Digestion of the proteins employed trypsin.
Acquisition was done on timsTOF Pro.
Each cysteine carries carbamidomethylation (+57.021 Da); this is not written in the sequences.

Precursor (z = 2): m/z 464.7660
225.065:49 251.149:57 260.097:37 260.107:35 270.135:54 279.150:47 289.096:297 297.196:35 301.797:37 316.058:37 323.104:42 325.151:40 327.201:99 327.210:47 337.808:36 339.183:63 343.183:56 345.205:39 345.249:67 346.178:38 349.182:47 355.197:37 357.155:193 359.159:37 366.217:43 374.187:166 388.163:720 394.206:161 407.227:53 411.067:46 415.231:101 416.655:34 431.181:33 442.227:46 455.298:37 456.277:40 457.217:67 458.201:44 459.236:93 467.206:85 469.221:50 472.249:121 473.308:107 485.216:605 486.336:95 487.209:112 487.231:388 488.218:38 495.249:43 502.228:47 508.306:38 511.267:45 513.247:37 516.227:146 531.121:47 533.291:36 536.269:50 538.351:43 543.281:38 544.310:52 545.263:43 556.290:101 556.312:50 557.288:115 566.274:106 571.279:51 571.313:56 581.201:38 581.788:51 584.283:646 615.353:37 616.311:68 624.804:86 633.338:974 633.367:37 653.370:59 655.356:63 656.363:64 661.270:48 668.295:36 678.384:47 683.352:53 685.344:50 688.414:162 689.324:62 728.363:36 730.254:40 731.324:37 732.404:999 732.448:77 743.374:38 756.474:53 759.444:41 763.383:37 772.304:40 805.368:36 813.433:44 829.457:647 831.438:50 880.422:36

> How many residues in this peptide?
Number of residues: 8.

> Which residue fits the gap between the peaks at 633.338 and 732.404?
gap=99.066; residue=valine (V); residue mass=99.068

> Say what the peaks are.
345.249 → y3
473.308 → y4
633.338 → y5
732.404 → y6
829.457 → y7
415.231 → y7++
584.283 → b5
683.352 → b6
455.298 → y4-H2O
456.277 → y4-NH3
616.311 → y5-NH3
566.274 → b5-H2O
556.290 → a5
655.356 → a6
327.201 → internal-QVV
357.155 → internal-PVC
388.163 → internal-VCQ
485.216 → internal-PVCQ
487.231 → internal-VCQV

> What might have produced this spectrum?
1. VPVCQVVK - 99%

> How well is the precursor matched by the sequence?
The m/z calculates to 464.7679, so the error is -4.0 ppm.

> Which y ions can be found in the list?
y3, y4, y5, y6 and y7.